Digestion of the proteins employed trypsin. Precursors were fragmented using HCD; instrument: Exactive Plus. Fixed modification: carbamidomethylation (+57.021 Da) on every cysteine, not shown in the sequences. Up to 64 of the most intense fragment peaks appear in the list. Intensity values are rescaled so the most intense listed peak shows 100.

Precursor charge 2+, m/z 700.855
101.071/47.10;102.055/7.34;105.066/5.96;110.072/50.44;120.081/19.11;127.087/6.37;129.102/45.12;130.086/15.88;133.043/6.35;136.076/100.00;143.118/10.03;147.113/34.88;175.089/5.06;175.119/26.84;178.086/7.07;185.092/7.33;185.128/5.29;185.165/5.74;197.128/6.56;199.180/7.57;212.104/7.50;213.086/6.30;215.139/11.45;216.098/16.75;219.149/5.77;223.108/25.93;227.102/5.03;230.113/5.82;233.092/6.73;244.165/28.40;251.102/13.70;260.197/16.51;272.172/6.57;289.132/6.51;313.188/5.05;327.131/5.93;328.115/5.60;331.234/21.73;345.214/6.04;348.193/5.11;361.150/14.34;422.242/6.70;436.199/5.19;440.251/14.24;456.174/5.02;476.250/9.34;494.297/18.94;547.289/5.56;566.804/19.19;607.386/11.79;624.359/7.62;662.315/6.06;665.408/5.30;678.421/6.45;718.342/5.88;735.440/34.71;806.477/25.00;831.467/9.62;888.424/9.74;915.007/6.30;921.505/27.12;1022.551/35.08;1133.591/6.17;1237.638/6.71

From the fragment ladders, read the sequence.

Since the precursor at m/z 700.855 has charge 2+, its neutral mass is 1399.695 Da.

For the y series, read from the C-terminus and start from water plus a proton (19.018):
y1 147.113: +128.095 = K
y2 260.197: +113.084 = L/I
y3 331.234: +71.037 = A
y4 494.297: +163.063 = Y
y5 607.386: +113.089 = L/I
y6 678.421: +71.035 = A
y7 735.440: +57.019 = G
y8 806.477: +71.037 = A
y9 921.505: +115.028 = D
y10 1022.551: +101.046 = T
y12 1237.638: +215.087 = a gap, perhaps N + T, or Q + S
What is left from the last y ion to MH+: 163.06 = Y

Putting the steps together: Y{215.087}TDAGALYALK. This is not a full sequence. Leu and Ile weigh the same, so both are written L.

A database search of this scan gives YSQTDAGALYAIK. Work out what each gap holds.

The gap of 215.087 is SQ, calculated 215.091.
The whole peptide comes to 1399.698 Da, against 1399.695 measured.

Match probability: 0.99
What each peak is:
| m/z | ion |
|---|---|
| 101.071 | immonium Q |
| 129.102 | y1-H2O |
| 130.086 | y1-NH3 |
| 136.076 | immonium Y |
| 147.113 | y1 |
| 185.128 | AL internal |
| 212.104 | QT-H2O internal |
| 216.098 | SQ internal |
| 223.108 | a2 |
| 230.113 | QT internal |
| 233.092 | b2-H2O |
| 251.102 | b2 |
| 260.197 | y2 |
| 313.188 | AGAL internal |
| 331.234 | y3 |
| 348.193 | ALY internal |
| 361.150 | b3-H2O |
| 494.297 | y4 |
| 566.804 | y11-H2O++ |
| 607.386 | y5 |
| 678.421 | y6 |
| 735.440 | y7 |
| 806.477 | y8 |
| 921.505 | y9 |
| 1022.551 | y10 |
| 1133.591 | y11-NH3 |
| 1237.638 | y12 |